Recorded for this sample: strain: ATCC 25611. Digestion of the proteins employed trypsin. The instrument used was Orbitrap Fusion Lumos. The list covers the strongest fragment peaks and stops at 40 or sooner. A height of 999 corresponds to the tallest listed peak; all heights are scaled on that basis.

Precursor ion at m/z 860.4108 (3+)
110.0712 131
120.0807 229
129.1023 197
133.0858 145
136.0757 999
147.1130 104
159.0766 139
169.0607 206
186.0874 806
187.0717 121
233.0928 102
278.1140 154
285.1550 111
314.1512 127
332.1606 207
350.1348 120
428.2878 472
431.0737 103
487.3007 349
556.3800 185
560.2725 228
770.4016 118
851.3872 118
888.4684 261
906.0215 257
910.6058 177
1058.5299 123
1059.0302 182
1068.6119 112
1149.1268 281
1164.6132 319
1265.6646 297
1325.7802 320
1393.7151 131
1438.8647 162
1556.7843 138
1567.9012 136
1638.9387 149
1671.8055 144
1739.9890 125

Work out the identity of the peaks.
y4 at 487.30, y7 +SWQ at 888.47, y9 +YL at 1164.61, y10 +T at 1265.66, y11 +Q at 1393.72, y12 +Y at 1556.78, y13 +D at 1671.81, y17^2 at 1058.53, b2 +GE at 187.07, b3 +Y at 350.13, b2-18 at 169.06, a2 at 159.08, internal YN at 278.11, internal PSF-18 at 314.15, internal PSF at 332.16, internal PSFLD at 560.27, Imm-F at 120.08, Imm-Y at 136.08, y17^2 13C at 1059.03

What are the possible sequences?
GEYNPSFLDYQTYLSWQPSKR, 99%

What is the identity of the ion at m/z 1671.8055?
Ion y13 is the peak at m/z 1671.8055: the last 13 residues (DYQTYLSWQPSKR), charge 1+.

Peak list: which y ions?
y4, y7, y9, y10, y11, y12, y13 and y17.